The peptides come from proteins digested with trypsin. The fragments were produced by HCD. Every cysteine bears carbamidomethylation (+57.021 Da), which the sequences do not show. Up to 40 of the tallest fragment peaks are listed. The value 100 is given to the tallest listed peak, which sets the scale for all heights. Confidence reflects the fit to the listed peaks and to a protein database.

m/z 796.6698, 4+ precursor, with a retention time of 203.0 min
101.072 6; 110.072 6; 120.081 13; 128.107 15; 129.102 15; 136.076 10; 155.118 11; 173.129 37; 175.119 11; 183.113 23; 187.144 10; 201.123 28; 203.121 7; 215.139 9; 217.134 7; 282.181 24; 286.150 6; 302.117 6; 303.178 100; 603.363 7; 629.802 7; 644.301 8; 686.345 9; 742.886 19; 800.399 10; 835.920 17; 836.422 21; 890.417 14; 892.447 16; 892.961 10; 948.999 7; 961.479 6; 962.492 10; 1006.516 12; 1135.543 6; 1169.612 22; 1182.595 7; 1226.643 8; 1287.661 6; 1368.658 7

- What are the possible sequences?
  #1 VTVMSTINPTKDLLADLIGCQRLPEDQR	0.99

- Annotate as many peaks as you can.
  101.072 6 [Imm-Q]; 110.072 6 [unknown]; 120.081 13 [unknown]; 128.107 15 [unknown]; 129.102 15 [unknown]; 136.076 10 [unknown]; 155.118 11 [unknown]; 173.129 37 [a2]; 175.119 11 [y1]; 183.113 23 [b2-H2O]; 187.144 10 [int(TI-CO)]; 201.123 28 [b2]; 203.121 7 [unknown]; 215.139 9 [int(TI)]; 217.134 7 [unknown]; 282.181 24 [b3-H2O]; 286.150 6 [y2-NH3]; 302.117 6 [unknown]; 303.178 100 [y2]; 603.363 7 [unknown]; 629.802 7 [y10^2+]; 644.301 8 [y5]; 686.345 9 [y11^2+]; 742.886 19 [y12^2+]; 800.399 10 [y13^2+]; 835.920 17 [y14^2+]; 836.422 21 [y14^2+ iso1]; 890.417 14 [unknown]; 892.447 16 [unknown]; 892.961 10 [unknown]; 948.999 7 [y16^2+]; 961.479 6 [unknown]; 962.492 10 [unknown]; 1006.516 12 [y17^2+]; 1135.543 6 [unknown]; 1169.612 22 [y20^2+]; 1182.595 7 [unknown]; 1226.643 8 [y21^2+]; 1287.661 6 [b12]; 1368.658 7 [unknown]

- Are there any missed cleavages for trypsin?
  2 left uncut: after K11 and R22.

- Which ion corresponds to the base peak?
  The ion at m/z 303.178 is y2, corresponding to the last 2 residues (QR), charge 1+.